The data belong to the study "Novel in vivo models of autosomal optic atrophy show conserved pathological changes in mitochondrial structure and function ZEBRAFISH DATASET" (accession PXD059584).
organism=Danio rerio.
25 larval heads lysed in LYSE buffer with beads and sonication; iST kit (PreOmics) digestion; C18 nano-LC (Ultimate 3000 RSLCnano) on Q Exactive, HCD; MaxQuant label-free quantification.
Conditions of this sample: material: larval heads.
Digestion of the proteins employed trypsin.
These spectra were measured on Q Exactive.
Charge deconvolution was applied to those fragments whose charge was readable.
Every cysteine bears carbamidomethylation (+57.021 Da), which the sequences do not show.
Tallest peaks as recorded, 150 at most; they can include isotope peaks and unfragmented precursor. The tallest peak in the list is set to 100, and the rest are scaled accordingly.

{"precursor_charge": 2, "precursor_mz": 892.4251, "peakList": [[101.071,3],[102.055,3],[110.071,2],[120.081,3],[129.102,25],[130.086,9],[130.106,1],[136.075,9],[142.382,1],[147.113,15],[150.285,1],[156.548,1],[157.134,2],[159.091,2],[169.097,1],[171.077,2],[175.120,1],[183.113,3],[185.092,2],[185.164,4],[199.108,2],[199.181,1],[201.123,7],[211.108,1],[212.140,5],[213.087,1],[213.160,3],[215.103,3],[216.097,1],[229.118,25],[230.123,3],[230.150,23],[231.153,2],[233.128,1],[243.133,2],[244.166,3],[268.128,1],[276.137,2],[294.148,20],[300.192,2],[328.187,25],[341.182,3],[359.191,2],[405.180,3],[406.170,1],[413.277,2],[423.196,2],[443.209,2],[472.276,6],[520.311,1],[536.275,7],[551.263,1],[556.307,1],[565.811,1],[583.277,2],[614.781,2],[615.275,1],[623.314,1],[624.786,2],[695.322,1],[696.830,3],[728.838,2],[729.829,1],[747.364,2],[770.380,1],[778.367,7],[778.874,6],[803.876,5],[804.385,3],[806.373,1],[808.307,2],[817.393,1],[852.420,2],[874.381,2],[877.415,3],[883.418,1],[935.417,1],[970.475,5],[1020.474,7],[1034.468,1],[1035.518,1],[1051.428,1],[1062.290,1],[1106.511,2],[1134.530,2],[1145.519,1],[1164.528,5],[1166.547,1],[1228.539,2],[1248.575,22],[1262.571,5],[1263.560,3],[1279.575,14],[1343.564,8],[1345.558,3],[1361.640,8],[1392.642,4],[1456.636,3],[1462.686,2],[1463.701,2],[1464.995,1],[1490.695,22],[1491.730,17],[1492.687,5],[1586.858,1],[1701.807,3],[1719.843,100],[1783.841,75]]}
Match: IDVIDEERYDLEM(ox)K (prob. 99%)
Formula: C76H122N18O29S | Calculated monoisotopic mass: 1782.8346 Da | Precursor mass error: +0.6 ppm | Intensity explained: 62% | Protein match: Troponin I type 2a (Skeletal, fast), tandem duplicate 1 isoform X1 (tnni2a.1, A0AC58IV62) | Location: 68-81 | Taxon: Danio rerio
Fragment assignments:
102.055  immonium E
129.102  y1-H2O
130.086  y1-NH3
130.106  y1-H2O iso1
136.075  immonium Y
147.113  y1
201.123  a2
211.108  b2-H2O
229.118  b2
230.123  b2 iso1
230.150  y2-CH4SO
231.153  y2-CH4SO iso1
276.137  y2-H2O
294.148  y2
300.192  a3
328.187  b3
359.191  y3-CH4SO
405.180  y3-H2O
406.170  y3-NH3
423.196  y3
472.276  y4-CH4SO
536.275  y4
556.307  b5
614.781  y9^2
624.786  b10^2
696.830  y11-CH4SO^2
728.838  y11^2
778.367  y12^2
778.874  y12^2 iso1
883.418  p-H2O^2
970.475  b8
1228.539  y9
1248.575  b10
1279.575  y10-CH4SO
1343.564  y10
1361.640  b11
1456.636  y11
1490.695  b12
1491.730  y12-CH4SO
1783.841  p